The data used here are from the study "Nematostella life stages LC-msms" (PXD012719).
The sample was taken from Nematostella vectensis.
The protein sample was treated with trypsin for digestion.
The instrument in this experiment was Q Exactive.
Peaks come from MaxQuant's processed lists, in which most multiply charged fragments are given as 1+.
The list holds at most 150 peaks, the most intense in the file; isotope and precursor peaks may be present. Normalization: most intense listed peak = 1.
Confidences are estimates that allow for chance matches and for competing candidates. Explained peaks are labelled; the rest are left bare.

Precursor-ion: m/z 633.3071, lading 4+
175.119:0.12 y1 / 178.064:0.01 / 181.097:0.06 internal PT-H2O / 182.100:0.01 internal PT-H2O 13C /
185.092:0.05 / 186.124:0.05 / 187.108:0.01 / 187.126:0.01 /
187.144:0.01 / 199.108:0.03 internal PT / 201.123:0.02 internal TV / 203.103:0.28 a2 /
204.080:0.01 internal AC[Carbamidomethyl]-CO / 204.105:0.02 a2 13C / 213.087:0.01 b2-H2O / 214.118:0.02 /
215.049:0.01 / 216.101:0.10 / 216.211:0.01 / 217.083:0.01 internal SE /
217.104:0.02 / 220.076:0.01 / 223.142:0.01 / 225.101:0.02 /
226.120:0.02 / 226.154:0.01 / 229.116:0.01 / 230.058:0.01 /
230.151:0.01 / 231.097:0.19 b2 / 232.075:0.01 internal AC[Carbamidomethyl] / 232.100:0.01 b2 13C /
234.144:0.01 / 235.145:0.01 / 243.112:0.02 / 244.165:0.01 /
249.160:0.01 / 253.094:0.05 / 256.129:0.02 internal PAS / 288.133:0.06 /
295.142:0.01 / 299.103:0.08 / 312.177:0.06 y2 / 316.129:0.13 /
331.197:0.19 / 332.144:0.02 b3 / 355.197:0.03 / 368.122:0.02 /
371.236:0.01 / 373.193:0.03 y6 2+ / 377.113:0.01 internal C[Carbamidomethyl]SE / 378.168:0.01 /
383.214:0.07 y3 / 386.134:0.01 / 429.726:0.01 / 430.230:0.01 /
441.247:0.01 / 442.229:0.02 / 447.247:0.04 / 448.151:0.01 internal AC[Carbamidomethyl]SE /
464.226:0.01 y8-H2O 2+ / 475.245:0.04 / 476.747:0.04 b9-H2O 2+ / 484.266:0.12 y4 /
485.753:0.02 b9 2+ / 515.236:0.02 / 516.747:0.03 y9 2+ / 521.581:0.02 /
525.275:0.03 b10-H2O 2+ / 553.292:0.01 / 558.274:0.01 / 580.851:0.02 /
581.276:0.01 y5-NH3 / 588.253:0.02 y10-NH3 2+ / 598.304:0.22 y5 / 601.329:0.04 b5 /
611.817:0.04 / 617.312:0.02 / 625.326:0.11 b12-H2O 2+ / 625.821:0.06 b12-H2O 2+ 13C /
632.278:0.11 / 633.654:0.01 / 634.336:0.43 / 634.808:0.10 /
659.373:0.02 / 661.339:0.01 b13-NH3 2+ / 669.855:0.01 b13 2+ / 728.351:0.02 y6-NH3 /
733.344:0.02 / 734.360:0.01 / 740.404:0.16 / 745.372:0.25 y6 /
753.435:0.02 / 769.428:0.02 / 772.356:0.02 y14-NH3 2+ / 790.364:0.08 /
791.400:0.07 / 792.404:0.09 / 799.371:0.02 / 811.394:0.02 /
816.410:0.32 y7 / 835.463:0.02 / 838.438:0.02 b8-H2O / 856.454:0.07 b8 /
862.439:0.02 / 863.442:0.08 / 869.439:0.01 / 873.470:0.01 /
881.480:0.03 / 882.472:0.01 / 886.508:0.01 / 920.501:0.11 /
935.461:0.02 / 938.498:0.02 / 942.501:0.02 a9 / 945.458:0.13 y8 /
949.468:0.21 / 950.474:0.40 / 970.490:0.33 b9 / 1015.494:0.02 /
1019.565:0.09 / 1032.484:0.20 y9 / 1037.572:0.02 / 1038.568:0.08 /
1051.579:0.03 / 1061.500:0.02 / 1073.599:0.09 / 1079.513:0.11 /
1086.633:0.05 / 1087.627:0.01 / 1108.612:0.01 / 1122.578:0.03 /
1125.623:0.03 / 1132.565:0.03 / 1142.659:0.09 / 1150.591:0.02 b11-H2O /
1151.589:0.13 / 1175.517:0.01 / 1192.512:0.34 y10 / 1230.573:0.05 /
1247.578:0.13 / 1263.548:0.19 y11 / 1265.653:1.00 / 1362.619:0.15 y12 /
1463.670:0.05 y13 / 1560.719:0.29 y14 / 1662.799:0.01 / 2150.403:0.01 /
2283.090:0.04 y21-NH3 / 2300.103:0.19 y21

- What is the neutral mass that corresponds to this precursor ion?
  That works out to 2529.199 Da: (m/z − 1.00728) × 4.

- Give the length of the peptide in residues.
  23 residues in total.

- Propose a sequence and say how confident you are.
  1. TETIRPASNPTVAC[Carbamidomethyl]SEAFNTAHR, high, 99%

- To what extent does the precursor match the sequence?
  Using the theoretical m/z of 633.3080, one obtains an error of -1.5 ppm.

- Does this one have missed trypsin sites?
  It has none.